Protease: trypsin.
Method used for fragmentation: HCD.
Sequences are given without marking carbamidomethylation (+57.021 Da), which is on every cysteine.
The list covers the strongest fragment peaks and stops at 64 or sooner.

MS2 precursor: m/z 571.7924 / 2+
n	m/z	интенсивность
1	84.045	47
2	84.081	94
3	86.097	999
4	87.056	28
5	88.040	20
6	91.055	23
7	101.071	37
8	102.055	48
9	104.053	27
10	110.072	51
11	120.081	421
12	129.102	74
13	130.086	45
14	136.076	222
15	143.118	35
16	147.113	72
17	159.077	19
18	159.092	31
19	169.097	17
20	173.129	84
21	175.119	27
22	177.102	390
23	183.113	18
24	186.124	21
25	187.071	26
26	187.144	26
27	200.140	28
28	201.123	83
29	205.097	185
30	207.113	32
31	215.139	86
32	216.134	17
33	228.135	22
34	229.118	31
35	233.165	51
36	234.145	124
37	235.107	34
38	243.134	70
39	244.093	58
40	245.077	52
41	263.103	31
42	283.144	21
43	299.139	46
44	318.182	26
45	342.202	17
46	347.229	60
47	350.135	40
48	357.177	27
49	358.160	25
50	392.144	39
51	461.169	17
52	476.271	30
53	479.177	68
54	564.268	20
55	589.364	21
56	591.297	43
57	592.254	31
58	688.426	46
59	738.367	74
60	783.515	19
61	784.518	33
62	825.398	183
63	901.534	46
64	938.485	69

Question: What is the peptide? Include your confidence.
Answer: GFLSFDEISK (firm, 99%)

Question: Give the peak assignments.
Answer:
ion	m/z
imm. E-18	84.045
imm. K-17	84.081
imm. L/I	86.097
imm. D	88.040
imm. E	102.055
imm. F	120.081
y1-18	129.102
y1-17	130.086
y1	147.113
LS-28 internal	173.129
a2	177.102
LS-18 internal	183.113
LS internal	201.123
b2	205.097
SF-28 internal	207.113
EI-28 internal	215.139
y2-18	216.134
y2	234.145
SF internal	235.107
EI internal	243.134
DE internal	245.077
FD internal	263.103
b3	318.182
y3	347.229
SFD internal	350.135
DEI internal	358.160
FDE internal	392.144
y4	476.271
SFDE internal	479.177
y5	591.297
y6	738.367
y7	825.398
y8	938.485